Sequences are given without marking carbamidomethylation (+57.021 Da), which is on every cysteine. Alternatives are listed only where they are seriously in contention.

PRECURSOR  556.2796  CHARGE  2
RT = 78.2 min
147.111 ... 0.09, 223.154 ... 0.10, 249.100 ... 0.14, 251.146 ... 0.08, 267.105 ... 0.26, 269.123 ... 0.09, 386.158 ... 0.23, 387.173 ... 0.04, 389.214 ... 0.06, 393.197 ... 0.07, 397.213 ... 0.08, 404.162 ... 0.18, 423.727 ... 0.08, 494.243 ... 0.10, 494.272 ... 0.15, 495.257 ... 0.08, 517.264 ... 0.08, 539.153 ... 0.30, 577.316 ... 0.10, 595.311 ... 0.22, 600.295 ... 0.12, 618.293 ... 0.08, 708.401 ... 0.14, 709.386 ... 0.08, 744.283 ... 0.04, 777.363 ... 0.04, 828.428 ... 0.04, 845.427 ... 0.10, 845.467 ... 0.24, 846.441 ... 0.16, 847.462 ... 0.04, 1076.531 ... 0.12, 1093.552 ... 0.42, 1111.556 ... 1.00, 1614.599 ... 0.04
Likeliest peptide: EHHITPSYK, probability 99%
Modified residues: none; Precursor error: -1.0 ppm; Intensity explained: 54%; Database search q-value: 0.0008
What each peak is:
ion	m/z
y1	147.11
b2-H2O	249.10
b2	267.11
b3-H2O	386.16
y3	397.21
b3	404.16
y5	595.31
b5-H2O	600.30
b5	618.29
y6	708.40
y7-NH3	828.43
y7	845.47
prec	1111.56

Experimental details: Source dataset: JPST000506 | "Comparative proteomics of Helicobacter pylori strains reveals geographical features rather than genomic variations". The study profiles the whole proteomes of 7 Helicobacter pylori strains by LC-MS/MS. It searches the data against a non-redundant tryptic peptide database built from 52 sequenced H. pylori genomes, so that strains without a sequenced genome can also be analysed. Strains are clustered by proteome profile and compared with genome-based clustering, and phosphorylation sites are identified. The sample: organism: Helicobacter pylori. The digest was prepared with trypsin.